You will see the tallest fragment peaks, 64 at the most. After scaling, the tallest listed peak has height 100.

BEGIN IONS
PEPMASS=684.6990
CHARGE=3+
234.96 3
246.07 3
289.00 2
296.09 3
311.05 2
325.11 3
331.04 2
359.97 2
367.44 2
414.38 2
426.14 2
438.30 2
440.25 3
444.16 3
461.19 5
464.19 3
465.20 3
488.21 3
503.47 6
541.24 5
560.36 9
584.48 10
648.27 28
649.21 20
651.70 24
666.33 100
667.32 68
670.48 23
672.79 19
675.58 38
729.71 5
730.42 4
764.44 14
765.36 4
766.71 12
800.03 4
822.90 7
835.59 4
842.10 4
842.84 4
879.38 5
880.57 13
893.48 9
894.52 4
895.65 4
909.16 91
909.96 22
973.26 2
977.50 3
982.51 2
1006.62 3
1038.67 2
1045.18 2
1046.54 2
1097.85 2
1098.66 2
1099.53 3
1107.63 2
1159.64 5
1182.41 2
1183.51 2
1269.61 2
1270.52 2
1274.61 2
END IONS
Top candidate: VK(+8)GDLDAAGPNLEGDFK(+8)GPK(+8) - 0.98
Modified residues: a heavy SILAC label on K2, a heavy SILAC label on K17 and a heavy SILAC label on K20
Chemical formula: C71[13C]18H142N18[15N]6O30
Theoretical neutral mass: 2051.0750 Da
Cleavages seen: 10 of 19
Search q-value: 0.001
From protein: AHNAK nucleoprotein (Ahnak, E9Q616)
Position in protein: 3157-3176
Protein's organism: Mus musculus
Order not shown by the fragments: D6-A8, P10-N11, G14-K20
Fragment ions:
651.70: y19+++
764.44: y7
765.36: y7 M+1
766.71: y15++
822.90: y16++
835.59: b9
880.57: y17++
893.48: y8
894.52: y8 M+1
909.16: y18++
1006.62: y9
1046.54: b11
1159.64: b12
1274.61: y12

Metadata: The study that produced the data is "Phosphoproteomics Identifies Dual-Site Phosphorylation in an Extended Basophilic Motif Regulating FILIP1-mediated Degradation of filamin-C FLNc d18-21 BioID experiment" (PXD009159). Origin (species): Mus musculus. Sample conditions: strain: C2; material: myotubes; treatment: electrical pulse stimulation 4 h; time: differentiation day 4; extract: streptavidin pull-down of biotinylated proteins; mixed conditions: BirA* control, BirA*-FLNc d18-21 with biotin, BirA*-FLNc d18-21 without biotin. The protein sample was treated with trypsin for digestion. Analysis was carried out on LTQ Orbitrap Elite. Fragment masses are of low resolution, good to about 0.5 m/z.